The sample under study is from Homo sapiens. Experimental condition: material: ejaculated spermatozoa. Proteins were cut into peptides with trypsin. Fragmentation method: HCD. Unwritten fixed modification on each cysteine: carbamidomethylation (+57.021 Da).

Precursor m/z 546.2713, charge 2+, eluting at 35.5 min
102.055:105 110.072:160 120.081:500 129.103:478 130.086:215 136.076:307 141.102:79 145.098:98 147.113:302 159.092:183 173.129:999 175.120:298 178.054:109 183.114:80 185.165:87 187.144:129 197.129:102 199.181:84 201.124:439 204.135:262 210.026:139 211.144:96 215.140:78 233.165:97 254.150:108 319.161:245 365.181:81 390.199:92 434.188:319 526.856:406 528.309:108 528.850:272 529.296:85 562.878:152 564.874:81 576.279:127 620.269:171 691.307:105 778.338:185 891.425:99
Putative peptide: SIISAWN(deam)DGK [99%]
Modified residues: deamidation on N7 | Formula: C48H74N12O17 | Monoisotopic mass: 1090.5295 Da | Share of listed intensity explained: 51% | Bonds covered: 8 of 9 | From protein: Cilia- and flagella-associated protein 52 (CFAP52, Q8N1V2) | Organism: Homo sapiens | Precursor neutral mass: 1090.528 Da | Order not shown by the fragments: S1-I2
Assignments: 129.103 y1-H2O, 130.086 y1-NH3, 147.113 y1, 159.092 immonium W, 173.129 a2, 183.114 b2-H2O, 201.124 b2, 204.135 y2, 319.161 y3, 434.188 y4, 620.269 y5, 691.307 y6, 778.338 y7, 891.425 y8